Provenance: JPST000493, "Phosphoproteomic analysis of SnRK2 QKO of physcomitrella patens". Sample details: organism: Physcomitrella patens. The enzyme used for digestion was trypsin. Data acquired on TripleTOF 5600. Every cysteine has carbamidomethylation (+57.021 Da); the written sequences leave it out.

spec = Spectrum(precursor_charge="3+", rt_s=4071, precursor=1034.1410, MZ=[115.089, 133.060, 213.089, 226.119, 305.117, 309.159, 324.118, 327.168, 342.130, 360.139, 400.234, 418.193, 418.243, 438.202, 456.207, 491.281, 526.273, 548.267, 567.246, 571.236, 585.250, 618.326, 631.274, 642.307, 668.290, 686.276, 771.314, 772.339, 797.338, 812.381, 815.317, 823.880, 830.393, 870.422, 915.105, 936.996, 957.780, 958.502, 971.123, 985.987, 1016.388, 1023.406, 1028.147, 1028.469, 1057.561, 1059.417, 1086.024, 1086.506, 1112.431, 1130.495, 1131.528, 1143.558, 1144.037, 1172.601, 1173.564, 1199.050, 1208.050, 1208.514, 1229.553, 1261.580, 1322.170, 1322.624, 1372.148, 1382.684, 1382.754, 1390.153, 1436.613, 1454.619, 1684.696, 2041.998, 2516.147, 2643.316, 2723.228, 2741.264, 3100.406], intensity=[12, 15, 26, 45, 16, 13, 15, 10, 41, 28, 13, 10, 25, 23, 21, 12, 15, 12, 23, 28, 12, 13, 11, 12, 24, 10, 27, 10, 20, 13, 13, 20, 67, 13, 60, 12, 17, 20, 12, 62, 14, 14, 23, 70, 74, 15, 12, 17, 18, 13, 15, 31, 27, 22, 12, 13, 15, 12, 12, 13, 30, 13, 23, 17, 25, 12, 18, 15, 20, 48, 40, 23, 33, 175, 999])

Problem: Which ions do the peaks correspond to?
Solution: 133.060 [y1]; 418.193 [y4]; 830.393 [y8]; 958.502 [y9]; 1057.561 [y10]; 1172.601 [y11]; 823.880 [y15++]; 985.987 [y18++]; 2041.998 [y19]; 1086.024 [y20++]; 1143.558 [y21++]; 1208.050 [y22++]; 2516.147 [y23]; 1322.624 [y24++]; 2741.264 [y25]; 360.139 [b3]; 585.250 [b5]; 1059.417 [b9]; 1454.619 [b13]; 812.381 [y8-H2O]; 936.996 [y18-H3PO4++]; 1199.050 [y22-H2O++]; 2643.316 [y25-H3PO4]; 2723.228 [y25-H2O]; 1322.170 [y25-H3PO4++]; 213.089 [b2-H2O]; 342.130 [b3-H2O]; 567.246 [b5-H2O]; 668.290 [b6-H2O]; 797.338 [b7-H2O]; 1112.431 [b10-H2O]; 1436.613 [b13-H2O]; 1390.153 [b25-NH3++]; 1028.147 [precursor-H2O+++]; 1028.469 [precursor-NH3+++]; 3100.406 [precursor]; 309.159 [internal PQT-H2O]; 327.168 [internal PQT]; 456.207 [internal TEPQ]; 571.236 [internal PQTED]

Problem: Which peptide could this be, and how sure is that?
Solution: ETEPQTEDEAPRAPS[Phospho]PIDVKPDSLLDGN
Match probability: 99%

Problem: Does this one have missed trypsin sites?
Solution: Yes: after R12 (1 in all).

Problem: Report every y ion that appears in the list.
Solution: y1, y4, y8, y9, y10, y11, y15, y18, y19, y20, y21, y22, y23, y24 and y25.

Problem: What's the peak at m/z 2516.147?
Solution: For m/z 2516.147, the assignment is y23: the last 23 residues (TEDEAPRAPSPIDVKPDSLLDGN), charge 1+.

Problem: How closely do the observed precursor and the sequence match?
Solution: Taking 1034.1380 as the calculated m/z, the error equals +2.9 ppm.